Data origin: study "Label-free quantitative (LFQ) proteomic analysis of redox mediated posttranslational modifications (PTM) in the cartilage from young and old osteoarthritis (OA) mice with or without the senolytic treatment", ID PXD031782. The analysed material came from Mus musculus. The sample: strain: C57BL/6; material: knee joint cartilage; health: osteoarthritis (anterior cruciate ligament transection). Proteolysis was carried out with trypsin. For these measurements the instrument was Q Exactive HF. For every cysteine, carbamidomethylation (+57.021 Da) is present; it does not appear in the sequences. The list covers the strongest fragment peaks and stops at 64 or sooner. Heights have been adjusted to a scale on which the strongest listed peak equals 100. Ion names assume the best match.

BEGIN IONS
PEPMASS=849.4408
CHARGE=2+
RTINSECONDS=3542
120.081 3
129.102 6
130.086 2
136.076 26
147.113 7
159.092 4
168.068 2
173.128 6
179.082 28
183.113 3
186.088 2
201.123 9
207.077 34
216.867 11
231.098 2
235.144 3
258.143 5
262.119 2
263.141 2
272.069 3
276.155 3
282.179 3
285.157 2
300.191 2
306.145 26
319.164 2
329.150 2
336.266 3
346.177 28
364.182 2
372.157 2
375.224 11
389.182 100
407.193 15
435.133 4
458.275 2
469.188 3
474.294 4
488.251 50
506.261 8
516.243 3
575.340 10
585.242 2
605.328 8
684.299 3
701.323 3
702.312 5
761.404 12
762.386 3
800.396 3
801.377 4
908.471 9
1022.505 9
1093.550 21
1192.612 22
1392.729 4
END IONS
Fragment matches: 147.113 = y1; 276.155 = y2; 375.224 = y3; 474.294 = y4; 575.340 = y5; 761.404 = y7; 908.471 = y8; 1022.505 = y9; 1093.550 = y10; 1192.612 = y11; 1392.729 = y13; 207.077 = b1; 306.145 = b2; 407.193 = b3; 506.261 = b4; 605.328 = b5; 129.102 = y1-H2O; 130.086 = y1-NH3; 258.143 = y2-H2O; 389.182 = b3-H2O; 488.251 = b4-H2O; 179.082 = a1; 173.128 = int VT-CO; 183.113 = int VT-H2O; 186.088 = int AN; 201.123 = int VT; 231.098 = int ET; 262.119 = int NF; 282.179 = int VTV-H2O; 285.157 = int VAN; 300.191 = int VTV; 120.081 = F immonium; 136.076 = Y immonium
Proposed sequence: (carb)-YVTVVANFGETVVEK
Confidence in the match: good, 90%
Backbone bonds with an ion: 13 of 14
Protein: Complement C3 (C3, P01027)
Protein positions: 106-120
Organism: Mus musculus
Observed mass: 1696.867 Da